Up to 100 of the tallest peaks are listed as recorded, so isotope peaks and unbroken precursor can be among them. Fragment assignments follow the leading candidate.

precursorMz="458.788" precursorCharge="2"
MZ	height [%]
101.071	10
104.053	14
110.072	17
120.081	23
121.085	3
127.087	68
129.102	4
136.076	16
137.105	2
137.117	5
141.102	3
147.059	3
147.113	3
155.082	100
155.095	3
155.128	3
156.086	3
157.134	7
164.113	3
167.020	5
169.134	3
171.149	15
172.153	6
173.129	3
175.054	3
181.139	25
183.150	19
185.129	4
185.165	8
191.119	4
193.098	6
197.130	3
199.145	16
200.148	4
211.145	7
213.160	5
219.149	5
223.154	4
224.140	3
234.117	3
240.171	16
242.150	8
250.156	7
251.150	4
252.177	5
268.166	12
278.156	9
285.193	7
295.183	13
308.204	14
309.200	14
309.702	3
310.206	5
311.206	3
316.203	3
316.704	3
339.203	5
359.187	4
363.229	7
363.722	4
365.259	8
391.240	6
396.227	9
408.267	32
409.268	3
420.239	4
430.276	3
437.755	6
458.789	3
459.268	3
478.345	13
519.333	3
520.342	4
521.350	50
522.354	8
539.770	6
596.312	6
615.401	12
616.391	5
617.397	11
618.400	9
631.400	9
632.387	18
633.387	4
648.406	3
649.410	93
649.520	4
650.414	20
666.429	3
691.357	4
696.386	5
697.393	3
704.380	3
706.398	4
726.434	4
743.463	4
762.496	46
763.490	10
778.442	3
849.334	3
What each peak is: 181.139 y1 | 295.183 y2 | 408.267 y3 | 521.350 y4 | 649.410 y5 | 762.496 y6 | 430.276 y7^2+ | 155.082 b2 | 268.166 b3 | 396.227 b4 | 164.113 y1-NH3 | 278.156 y2-NH3 | 391.240 y3-NH3 | 632.387 y5-NH3 | 250.156 b3-H2O | 127.087 a2 | 240.171 a3 | 458.789 parent^2+ | 183.150 int. PI-CO | 211.145 int. PI | 242.150 int. IQ | 339.203 int. PIQ | 101.071 imm(Q) | 156.086 b2 iso1 | 409.268 y3 iso1 | 522.354 y4 iso1 | 633.387 y5-NH3 iso1 | 650.414 y5 iso1
First choice: GPIQILNR[+6.0201] (confidence 99%)
Mods: a heavy SILAC label on R8
Share of listed intensity explained: 58%
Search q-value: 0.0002
Protein's organism: Homo sapiens

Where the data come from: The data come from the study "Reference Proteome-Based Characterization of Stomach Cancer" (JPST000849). Sampled organism(s): Homo sapiens. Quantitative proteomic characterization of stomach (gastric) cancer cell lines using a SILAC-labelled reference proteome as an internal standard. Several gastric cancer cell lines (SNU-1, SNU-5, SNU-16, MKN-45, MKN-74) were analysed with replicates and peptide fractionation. The sample was digested using trypsin. How were the spectra acquired? On Q Exactive, using HCD.